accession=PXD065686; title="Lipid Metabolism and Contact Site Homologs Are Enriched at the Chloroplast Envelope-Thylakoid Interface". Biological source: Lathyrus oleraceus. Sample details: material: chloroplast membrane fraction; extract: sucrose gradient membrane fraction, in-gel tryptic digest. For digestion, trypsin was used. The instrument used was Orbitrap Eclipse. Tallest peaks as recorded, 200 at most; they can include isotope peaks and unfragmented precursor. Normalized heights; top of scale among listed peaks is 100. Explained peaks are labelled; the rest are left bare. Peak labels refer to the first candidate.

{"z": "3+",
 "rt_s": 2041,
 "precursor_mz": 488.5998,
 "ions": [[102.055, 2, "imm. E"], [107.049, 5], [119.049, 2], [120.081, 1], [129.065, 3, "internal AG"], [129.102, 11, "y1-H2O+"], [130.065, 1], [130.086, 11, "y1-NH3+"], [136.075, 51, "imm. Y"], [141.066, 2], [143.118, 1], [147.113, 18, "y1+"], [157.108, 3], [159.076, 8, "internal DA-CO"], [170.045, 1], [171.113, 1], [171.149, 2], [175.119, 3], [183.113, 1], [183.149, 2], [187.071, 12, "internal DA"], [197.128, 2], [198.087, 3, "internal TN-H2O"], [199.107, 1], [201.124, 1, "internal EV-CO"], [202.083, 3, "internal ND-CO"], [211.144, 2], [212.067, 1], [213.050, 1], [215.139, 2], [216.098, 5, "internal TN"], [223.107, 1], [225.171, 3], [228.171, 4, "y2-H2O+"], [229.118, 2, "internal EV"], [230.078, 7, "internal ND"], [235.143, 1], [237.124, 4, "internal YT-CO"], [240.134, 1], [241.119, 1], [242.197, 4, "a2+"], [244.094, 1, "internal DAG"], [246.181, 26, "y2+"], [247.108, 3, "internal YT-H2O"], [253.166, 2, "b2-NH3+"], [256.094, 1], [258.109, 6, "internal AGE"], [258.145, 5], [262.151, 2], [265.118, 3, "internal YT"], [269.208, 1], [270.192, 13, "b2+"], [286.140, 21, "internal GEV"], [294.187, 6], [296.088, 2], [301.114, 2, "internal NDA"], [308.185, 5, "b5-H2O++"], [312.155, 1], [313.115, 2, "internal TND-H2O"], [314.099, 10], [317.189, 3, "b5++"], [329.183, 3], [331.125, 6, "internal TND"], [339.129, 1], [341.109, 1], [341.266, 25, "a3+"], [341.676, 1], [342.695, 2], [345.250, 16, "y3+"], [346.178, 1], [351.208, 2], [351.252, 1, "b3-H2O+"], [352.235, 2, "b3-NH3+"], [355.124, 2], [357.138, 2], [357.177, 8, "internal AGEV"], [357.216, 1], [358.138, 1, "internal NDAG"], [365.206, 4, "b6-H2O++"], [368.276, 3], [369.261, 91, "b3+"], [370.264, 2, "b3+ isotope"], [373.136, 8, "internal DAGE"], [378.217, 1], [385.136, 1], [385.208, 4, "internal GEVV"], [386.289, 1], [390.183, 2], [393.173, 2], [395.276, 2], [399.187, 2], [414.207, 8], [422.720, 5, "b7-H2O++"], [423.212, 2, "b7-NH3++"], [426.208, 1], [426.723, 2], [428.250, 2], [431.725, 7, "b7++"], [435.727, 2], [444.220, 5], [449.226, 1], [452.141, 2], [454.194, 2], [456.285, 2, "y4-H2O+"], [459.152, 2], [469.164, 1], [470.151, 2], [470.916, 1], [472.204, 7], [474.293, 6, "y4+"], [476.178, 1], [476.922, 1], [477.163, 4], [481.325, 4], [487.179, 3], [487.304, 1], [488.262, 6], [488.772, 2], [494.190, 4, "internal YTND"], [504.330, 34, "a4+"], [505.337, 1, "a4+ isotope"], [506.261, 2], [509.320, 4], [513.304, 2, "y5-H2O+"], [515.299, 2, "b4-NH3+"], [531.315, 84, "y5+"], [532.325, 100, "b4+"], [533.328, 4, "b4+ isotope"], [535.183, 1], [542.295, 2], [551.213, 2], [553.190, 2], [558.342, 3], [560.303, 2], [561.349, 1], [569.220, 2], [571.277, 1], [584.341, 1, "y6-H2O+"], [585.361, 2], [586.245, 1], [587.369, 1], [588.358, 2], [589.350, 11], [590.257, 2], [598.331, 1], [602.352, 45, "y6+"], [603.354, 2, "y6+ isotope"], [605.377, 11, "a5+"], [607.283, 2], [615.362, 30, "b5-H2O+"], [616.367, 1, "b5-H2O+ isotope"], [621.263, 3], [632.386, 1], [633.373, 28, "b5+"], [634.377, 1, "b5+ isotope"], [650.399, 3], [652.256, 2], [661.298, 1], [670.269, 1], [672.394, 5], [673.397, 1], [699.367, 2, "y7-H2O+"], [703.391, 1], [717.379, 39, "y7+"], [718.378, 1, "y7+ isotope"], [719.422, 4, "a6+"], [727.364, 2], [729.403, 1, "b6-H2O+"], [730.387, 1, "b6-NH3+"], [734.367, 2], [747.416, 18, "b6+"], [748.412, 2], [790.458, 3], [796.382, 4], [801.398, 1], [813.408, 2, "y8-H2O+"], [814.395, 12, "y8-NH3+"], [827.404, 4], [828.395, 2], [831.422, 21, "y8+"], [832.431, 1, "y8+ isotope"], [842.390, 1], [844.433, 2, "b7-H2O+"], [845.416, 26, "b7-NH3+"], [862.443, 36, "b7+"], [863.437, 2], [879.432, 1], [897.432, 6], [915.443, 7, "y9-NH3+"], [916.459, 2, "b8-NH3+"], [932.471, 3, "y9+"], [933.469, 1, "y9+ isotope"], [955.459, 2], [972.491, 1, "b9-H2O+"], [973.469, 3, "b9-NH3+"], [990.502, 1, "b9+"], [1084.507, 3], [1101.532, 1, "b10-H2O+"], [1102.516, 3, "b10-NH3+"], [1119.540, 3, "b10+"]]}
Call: RLVYTNDAGEVVK
Confidence in the match: 99%
Formula: C64H106N18O21; Calculated mass: 1462.7780 Da; Residues whose order the peaks leave open: R1-L2